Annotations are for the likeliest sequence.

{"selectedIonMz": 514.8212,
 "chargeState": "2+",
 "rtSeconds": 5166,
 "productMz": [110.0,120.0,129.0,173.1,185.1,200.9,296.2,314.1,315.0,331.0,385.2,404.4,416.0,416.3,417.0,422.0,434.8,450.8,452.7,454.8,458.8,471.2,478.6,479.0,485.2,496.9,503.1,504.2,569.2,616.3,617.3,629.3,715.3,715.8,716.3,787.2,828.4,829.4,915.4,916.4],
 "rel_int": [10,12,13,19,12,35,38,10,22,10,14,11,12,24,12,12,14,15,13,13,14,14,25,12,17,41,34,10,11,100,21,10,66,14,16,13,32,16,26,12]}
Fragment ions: y4 (416.3), y5 +S (503.1), y6 +L (616.3), y7 +V (715.3), y8 +L (828.4), y9 +S (915.4), b2 +LS (200.9), b3 +L (314.1), y1-H2O (129.0), y5-H2O (485.2), b3-H2O (296.2), a2 (173.1), a4 (385.2), y5 13C (504.2), y6 13C (617.3), y8 13C (829.4), y9 13C (916.4)
Call: LSLVLSPTAK
Est. probability: 99%
Modified residues: none | Chemical formula: C47H85N11O14 | Calculated mass: 1027.6277 Da | Precursor error: +0.1 ppm | Share of listed intensity explained: 59% | Bond coverage: 6 of 9 | Neutral mass: 1027.628 Da | Order not fixed by the main ion series: P7-K10

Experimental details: This sample is of Cupriavidus necator H16 origin. The protein sample was treated with trypsin for digestion. MS/MS acquired on Orbitrap Fusion Lumos. Fragment tolerance: 0.5 m/z.